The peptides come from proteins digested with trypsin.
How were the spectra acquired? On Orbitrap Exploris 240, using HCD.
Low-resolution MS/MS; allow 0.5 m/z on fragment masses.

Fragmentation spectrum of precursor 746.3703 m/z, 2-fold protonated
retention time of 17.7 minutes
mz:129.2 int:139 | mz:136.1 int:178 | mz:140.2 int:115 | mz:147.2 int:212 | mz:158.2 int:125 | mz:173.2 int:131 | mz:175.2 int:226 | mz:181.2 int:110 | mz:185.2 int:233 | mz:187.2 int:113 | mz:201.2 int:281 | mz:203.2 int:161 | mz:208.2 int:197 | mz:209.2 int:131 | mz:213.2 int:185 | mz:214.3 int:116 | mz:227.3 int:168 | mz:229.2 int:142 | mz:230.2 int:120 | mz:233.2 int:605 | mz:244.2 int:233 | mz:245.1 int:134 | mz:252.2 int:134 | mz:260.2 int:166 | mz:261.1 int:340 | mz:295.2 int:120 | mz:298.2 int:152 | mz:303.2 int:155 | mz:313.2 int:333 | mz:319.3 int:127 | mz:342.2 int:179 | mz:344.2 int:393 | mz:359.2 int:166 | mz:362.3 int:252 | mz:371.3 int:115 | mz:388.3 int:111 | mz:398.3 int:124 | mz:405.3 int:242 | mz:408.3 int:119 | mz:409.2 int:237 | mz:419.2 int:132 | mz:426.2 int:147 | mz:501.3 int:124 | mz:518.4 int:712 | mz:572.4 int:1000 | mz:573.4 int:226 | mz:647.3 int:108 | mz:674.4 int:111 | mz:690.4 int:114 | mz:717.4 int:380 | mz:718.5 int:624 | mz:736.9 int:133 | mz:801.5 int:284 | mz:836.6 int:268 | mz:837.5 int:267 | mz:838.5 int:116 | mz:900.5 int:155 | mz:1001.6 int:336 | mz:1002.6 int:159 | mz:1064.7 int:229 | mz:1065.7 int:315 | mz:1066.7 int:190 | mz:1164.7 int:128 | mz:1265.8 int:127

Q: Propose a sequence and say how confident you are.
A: ETPYTVNDPSQIK
Est. probability: 0.99

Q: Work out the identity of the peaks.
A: 129.2 -> y1-H2O, 136.1 -> Y immonium, 147.2 -> y1, 203.2 -> a2, 213.2 -> b2-H2O, 260.2 -> y2, 344.2 -> y6²⁺, 371.3 -> y3-NH3, 388.3 -> y3, 501.3 -> y9²⁺, 572.4 -> y5, 573.4 -> y5+i, 801.5 -> y7, 900.5 -> y8, 1001.6 -> y9, 1002.6 -> y9+i, 1164.7 -> y10

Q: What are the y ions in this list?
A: y1, y2, y3, y5, y6, y7, y8, y9 and y10.

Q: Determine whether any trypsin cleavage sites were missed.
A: None present.

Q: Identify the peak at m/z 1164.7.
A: m/z 1164.7, ion y10, the last 10 residues (YTVNDPSQIK), charge 1+.